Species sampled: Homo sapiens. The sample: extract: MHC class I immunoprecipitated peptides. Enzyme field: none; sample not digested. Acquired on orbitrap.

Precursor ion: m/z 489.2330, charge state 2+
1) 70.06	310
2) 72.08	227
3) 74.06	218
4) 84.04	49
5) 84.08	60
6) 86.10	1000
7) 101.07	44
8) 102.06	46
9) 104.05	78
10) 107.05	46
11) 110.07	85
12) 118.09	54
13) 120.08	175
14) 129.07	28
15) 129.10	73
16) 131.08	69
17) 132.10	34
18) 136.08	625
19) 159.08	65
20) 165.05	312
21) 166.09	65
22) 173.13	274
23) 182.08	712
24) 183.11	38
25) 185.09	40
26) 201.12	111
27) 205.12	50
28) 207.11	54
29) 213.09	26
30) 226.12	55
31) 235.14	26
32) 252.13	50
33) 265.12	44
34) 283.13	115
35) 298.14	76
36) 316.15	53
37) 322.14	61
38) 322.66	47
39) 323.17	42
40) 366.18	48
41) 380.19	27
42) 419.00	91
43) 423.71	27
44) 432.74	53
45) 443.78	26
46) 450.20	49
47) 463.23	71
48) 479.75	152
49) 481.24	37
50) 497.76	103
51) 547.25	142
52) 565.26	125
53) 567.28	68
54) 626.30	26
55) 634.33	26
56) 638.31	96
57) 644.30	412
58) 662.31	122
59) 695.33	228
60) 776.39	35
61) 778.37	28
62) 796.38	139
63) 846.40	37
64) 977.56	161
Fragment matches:
| m/z | ion |
|---|---|
| 182.08 | y1+ |
| 283.13 | y2+ |
| 565.26 | y6+ |
| 662.31 | y7+ |
| 201.12 | b2+ |
| 316.15 | b3+ |
| 567.28 | b6+ |
| 638.31 | b7+ |
| 695.33 | b8+ |
| 796.38 | b9+ |
| 265.12 | y2-H2O+ |
| 322.14 | y3-H2O+ |
| 450.20 | y5-H2O+ |
| 547.25 | y6-H2O+ |
| 644.30 | y7-H2O+ |
| 183.11 | b2-H2O+ |
| 298.14 | b3-H2O+ |
| 778.37 | b9-H2O+ |
| 173.13 | a2+ |
| 101.07 | int GA-CO |
| 129.07 | int GA |
| 131.08 | int GT-CO |
| 159.08 | int GT |
| 185.09 | int DP-CO |
| 213.09 | int DP |
| 226.12 | int PGA |
| 252.13 | int PPG |
| 323.17 | int PPGA |
| 380.19 | int PPGAG |
| 481.24 | int PPGAGT |
| 70.06 | imm(P) |
| 74.06 | imm(T) |
| 86.10 | imm(L/I) |
| 136.08 | imm(Y) |
Top candidate: LSDPPGAGTY
Match confidence: 99%
Chemical formula: C43H64N10O16 | Bond coverage: 7 of 9 | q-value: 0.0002 | Species: Homo sapiens | Observed mass: 976.451 Da